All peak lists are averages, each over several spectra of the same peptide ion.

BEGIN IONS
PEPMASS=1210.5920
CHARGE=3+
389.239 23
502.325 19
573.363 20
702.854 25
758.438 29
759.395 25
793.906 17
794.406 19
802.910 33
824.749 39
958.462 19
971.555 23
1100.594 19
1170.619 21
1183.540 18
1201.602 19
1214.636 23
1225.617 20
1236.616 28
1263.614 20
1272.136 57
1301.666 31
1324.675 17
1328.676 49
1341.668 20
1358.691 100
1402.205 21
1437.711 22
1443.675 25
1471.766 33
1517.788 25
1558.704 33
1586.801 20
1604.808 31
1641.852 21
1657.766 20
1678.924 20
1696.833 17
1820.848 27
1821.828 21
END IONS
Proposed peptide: SLGIHVFDLNEVDSLGIYVDGADEINGHMQMIK 90%
Modifications: none
Chemical formula: C159H249N41O52S2
Bonds covered: 8 of 32
Protein match: Ribose-5-phosphate isomerase A (rpiA, P0A7Z0)
Taxon: Escherichia coli
Peak labels: 958.462 y8+, 1183.540 y10-NH3+, 1225.617 b11+, 1324.675 b12+, 1443.675 y13+, 1558.704 y14+, 1657.766 y15+, 1696.833 b16+, 1820.848 y16+, 1821.828 y16+ isotope

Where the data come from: This sample is of Escherichia coli origin. Peptide fragmentation: HCD.